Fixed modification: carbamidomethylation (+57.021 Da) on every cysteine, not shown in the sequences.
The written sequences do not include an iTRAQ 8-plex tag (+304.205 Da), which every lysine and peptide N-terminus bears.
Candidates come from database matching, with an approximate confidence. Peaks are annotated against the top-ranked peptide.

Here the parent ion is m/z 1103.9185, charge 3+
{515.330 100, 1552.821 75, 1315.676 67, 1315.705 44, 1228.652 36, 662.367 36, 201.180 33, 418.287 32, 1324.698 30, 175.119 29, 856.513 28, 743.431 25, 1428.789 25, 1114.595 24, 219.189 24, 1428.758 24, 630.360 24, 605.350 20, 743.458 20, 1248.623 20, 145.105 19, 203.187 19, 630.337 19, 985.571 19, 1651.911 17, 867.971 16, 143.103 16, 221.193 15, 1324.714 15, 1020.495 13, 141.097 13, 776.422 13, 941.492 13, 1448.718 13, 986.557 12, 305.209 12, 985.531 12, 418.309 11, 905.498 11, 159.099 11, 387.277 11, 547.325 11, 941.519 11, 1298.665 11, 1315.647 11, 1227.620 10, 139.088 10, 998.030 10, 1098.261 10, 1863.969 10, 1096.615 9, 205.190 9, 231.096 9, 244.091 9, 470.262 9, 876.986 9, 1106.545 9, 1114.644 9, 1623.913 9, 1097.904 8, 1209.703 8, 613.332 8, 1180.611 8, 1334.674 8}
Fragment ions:
175.119  y1
387.277  y3
515.330  y4
630.360  y5
743.431  y6
856.513  y7
985.571  y8
1114.595  y9
1228.652  y10
1315.676  y11
1428.758  y12
1324.698  y20 2+
662.367  b3
1209.703  b5
605.350  b5 2+
1324.714  b6
1552.821  b8
1651.911  b9
876.986  b10 2+
941.492  b11 2+
998.030  b12 2+
1227.620  b16 2+
613.332  y5-NH3
1096.615  y9-H2O
1298.665  y11-NH3
1315.705  y20-H2O 2+
867.971  b10-H2O 2+
1863.969  b11-H2O
1623.913  a9
1097.904  precursor-H2O 3+
1098.261  precursor-NH3 3+
231.096  internal-TE
244.091  internal-NE
470.262  internal-LLDQ
Interpretation: LEDKDDLDVTELSNEELLDQLVR (very high)
PTMs: only the fixed ones
Chemical formula: C128[13C]14H237N35[15N]2O52
Theoretical neutral mass: 3308.7449 Da
Precursor error: -3.4 ppm
Backbone bonds with an ion: 17 of 22
Organism: Mus musculus
Residues the ladder does not order: L1-D3, K4-D5, L7-D8, L21-V22

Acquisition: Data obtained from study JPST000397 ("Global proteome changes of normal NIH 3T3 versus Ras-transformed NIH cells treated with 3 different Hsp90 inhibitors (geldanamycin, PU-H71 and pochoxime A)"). The sample originates from Mus musculus. Sample conditions: material: cultured fibroblast cells; time: 24 h treatment; medium: DMEM with 10% fetal bovine serum; mixed in run: normal NIH-3T3 and Ras-transformed NIH-3T3 cells treated with vehicle (DMSO), geldanamycin, PU-H71 or pochoxime A. Proteins were cut into peptides with trypsin. Acquisition instrument: TripleTOF 5600.